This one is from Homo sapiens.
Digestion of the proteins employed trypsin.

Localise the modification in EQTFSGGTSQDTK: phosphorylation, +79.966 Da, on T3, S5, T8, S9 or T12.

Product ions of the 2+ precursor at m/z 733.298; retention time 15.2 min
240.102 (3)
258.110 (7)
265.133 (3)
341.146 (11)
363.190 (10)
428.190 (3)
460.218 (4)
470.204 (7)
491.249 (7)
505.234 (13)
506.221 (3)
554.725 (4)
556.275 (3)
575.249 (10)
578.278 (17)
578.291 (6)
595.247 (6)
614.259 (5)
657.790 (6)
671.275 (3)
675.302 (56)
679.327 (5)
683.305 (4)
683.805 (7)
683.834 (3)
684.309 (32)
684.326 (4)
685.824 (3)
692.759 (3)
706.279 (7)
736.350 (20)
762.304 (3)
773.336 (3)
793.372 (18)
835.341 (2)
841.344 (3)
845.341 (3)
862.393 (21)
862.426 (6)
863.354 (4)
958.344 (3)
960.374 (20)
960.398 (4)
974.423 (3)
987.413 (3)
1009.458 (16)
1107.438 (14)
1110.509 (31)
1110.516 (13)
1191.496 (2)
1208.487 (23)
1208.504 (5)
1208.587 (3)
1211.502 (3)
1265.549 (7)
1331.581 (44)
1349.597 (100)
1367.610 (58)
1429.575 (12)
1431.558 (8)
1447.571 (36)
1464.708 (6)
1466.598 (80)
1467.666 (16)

The modification is assigned to S5: EQTFS[Phospho]GGTSQDTK. On the basis of b(4) at 506.221, y(9) at 960.374 and y(10) at 1107.438, the site that fits is S5, not T3. The site that agrees with y(6) at 679.327, y(7) at 736.350 and y(8) at 793.372 is S5 and not T8. Fits S5, not S9: y(5) at 578.278, y(7) at 736.350 and y(8) at 793.372.

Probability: 0.99
Labelled peaks:
| m/z | ion |
|---|---|
| 240.10 | b(2)-H2O |
| 258.11 | b(2) |
| 341.15 | b(3)-H2O |
| 363.19 | y(3) |
| 491.25 | y(4) |
| 505.23 | y(10)-H3PO4^2+ |
| 506.22 | b(4) |
| 575.25 | b(5)-H3PO4 |
| 578.28 | y(5) |
| 679.33 | y(6) |
| 684.31 | precursor-H3PO4^2+ |
| 736.35 | y(7) |
| 793.37 | y(8) |
| 862.39 | y(9)-H3PO4 |
| 960.37 | y(9) |
| 1009.46 | y(10)-H3PO4 |
| 1107.44 | y(10) |
| 1110.51 | y(11)-H3PO4 |
| 1208.49 | y(11) |